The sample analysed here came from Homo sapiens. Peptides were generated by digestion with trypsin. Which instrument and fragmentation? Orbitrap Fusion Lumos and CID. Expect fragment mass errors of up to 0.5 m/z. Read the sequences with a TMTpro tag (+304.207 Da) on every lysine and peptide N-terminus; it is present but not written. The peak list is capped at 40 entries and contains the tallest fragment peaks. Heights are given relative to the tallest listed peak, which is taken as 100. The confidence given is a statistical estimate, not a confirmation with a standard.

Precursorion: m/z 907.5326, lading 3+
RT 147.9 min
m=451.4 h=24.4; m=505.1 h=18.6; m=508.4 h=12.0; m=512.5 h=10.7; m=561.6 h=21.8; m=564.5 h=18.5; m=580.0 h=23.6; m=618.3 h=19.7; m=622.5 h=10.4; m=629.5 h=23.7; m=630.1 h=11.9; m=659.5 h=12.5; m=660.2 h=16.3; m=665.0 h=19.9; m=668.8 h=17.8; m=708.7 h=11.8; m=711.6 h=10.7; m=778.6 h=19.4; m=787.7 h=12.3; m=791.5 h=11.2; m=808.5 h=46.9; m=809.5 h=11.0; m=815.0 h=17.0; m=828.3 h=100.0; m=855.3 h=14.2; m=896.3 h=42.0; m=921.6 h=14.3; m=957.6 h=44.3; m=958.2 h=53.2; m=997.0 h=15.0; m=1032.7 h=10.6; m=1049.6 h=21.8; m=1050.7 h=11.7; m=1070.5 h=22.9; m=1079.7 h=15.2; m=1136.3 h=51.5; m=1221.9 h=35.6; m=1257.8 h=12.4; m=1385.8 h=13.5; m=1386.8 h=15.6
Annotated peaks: 451.4: y1 | 564.5: y2 | 711.6: y3 | 1385.8: y9 | 921.6: y13++ | 629.5: b3 | 505.1: b6++ | 561.6: b7++ | 618.3: b8++ | 668.8: b9++ | 855.3: b12++ | 791.5: y11-H2O++ | 659.5: b9-H2O++
Putative IDs:
* NLPLHELITPEFISTFIK (probable)
Monoisotopic mass: 2719.5810 Da
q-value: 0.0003
Observed mass: 2719.576 Da
Residues the ladder does not order: N1-P3, L4-H5, P10-F12, I13-T15